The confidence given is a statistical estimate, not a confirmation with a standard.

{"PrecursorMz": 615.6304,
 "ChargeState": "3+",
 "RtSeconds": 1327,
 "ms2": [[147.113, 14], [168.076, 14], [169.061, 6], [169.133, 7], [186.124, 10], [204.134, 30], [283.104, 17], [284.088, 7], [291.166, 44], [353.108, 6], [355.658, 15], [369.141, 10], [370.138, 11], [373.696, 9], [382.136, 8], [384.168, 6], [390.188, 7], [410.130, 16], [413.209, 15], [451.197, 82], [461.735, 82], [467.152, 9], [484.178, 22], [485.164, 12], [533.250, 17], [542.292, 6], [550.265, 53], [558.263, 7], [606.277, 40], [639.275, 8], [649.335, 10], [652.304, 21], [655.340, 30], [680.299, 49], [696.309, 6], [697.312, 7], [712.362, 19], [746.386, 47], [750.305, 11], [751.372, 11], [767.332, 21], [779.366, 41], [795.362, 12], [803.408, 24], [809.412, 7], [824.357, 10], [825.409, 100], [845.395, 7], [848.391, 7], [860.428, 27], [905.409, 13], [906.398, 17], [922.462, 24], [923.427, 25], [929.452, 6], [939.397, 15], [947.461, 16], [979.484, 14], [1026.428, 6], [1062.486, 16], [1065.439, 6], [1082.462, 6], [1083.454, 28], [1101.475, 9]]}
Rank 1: VGPP[+15.9949]GP[+15.9949]SGNAGPP[+15.9949]GP[+15.9949]P[+15.9949]GPAGK
Assignment confidence: speculative
Could also be: VGP[+15.9949]P[+15.9949]GPSGNAGPP[+15.9949]GP[+15.9949]P[+15.9949]GPAGK - speculative
The peaks do not settle the modification site.
Precursor neutral mass: 1843.869 Da
Marked peaks, assuming the first: 147.113 is y1, 186.124 is y2-H2O, 204.134 is y2, 413.209 is y9²⁺, 461.735 is y10²⁺, 542.292 is y6, 655.340 is y7, 712.362 is y8, 795.362 is b9, 825.409 is y9, 848.391 is b10-H2O, 905.409 is b11-H2O, 906.398 is b11-NH3, 922.462 is y10, 923.427 is b11, 979.484 is y11

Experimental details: The sample was prepared from Homo sapiens. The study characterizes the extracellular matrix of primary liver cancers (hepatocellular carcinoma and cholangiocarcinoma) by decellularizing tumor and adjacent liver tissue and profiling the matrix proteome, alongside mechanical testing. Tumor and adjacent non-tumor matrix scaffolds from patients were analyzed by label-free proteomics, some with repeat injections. Protease used: trypsin. Fragmentation by HCD; spectra measured on Orbitrap Fusion Lumos.